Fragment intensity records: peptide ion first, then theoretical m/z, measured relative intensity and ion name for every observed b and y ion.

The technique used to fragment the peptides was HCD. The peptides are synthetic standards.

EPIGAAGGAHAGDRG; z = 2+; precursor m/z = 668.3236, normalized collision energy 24
227.103 | 9.00 (b2)
232.140 | 17.00 (y2)
340.187 | 8.00 (b3)
347.167 | 2.00 (y3)
370.675 | 2.00 (y8++)
397.208 | 8.00 (b4)
399.186 | 6.00 (y9++)
404.189 | 25.00 (y4)
434.705 | 16.00 (y10++)
468.245 | 22.00 (b5)
470.223 | 11.00 (y11++)
475.226 | 27.00 (y5)
498.734 | 54.98 (y12++)
539.282 | 23.00 (b6)
555.276 | 46.00 (y13++)
596.304 | 7.00 (b7)
603.802 | 56.98 (y14++)
612.285 | 29.00 (y6)
630.808 | 8.00 (b14++)
653.325 | 3.00 (b8)
683.322 | 14.00 (y7)
724.362 | 7.00 (b9)
740.343 | 26.00 (y8)
797.365 | 100.00 (y9)
861.421 | 4.00 (b10)
868.402 | 73.00 (y10)
932.458 | 5.00 (b11)
939.439 | 17.00 (y11)
996.461 | 60.01 (y12)
1104.507 | 4.00 (b13)
1109.545 | 15.00 (y13)

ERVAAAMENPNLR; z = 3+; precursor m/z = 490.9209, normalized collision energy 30
175.119 | 7.00 (y1)
250.153 | 25.00 (y4++)
286.151 | 1.00 (b2)
288.203 | 5.00 (y2)
299.669 | 2.00 (b6++)
307.174 | 3.00 (y5++)
385.219 | 4.00 (b3)
402.246 | 9.00 (y3)
456.257 | 4.00 (b4)
499.299 | 91.99 (y4)
527.294 | 23.00 (b5)
598.331 | 100.00 (b6)
613.342 | 48.00 (y5)
729.371 | 50.98 (b7)
742.384 | 29.00 (y6)
858.414 | 23.00 (b8)
873.425 | 4.00 (y7)
944.462 | 2.00 (y8)
972.457 | 7.00 (b9)

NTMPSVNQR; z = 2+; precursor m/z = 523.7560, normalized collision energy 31
216.098 | 22.00 (b2)
347.138 | 4.00 (b3)
350.690 | 16.00 (y6++)
416.211 | 3.00 (y7++)
417.220 | 3.00 (y3)
516.289 | 2.00 (y4)
603.321 | 8.00 (y5)
700.374 | 100.00 (y6)
831.414 | 15.00 (y7)

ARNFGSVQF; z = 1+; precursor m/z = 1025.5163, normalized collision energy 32
228.146 | 42.99 (b2)
294.145 | 36.01 (y2)
342.188 | 43.99 (b3)
633.310 | 32.01 (b6)
732.379 | 31.01 (b7)
860.437 | 100.00 (b8)

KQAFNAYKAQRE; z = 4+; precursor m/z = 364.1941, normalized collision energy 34
148.060 | 6.31 (y1)
257.161 | 7.37 (b2)
304.162 | 5.26 (y2)
316.180 | 29.47 (y5++)
328.198 | 39.98 (b3)
397.711 | 18.95 (y6++)
432.220 | 18.95 (y3)
433.230 | 18.95 (y7++)
475.266 | 11.58 (b4)
490.251 | 7.37 (y8++)
503.257 | 100.00 (y4)
589.309 | 3.16 (b5)
631.352 | 42.09 (y5)
794.416 | 7.37 (y6)

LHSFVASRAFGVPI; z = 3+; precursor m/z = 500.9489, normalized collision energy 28
132.102 | 2.00 (y1)
229.155 | 100.00 (y2)
251.150 | 27.00 (b2)
338.182 | 5.00 (b3)
449.748 | 2.00 (b8++)
485.267 | 4.00 (b9++)
558.801 | 4.00 (b10++)
584.319 | 2.00 (b5)
587.312 | 58.01 (b11++)
636.846 | 47.00 (b12++)
655.356 | 1.00 (b6)
1173.616 | 8.00 (b11)

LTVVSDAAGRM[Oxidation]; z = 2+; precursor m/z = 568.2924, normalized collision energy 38
166.053 | 8.33 (y1)
215.139 | 85.01 (b2)
314.207 | 13.33 (b3)
322.154 | 3.33 (y2)
362.158 | 3.33 (y7++)
379.176 | 20.00 (y3)
413.276 | 3.33 (b4)
450.213 | 23.33 (y4)
521.250 | 53.32 (y5)
636.277 | 28.34 (y6)
723.309 | 100.00 (y7)
822.377 | 51.66 (y8)
921.446 | 16.66 (y9)
1022.494 | 5.00 (y10)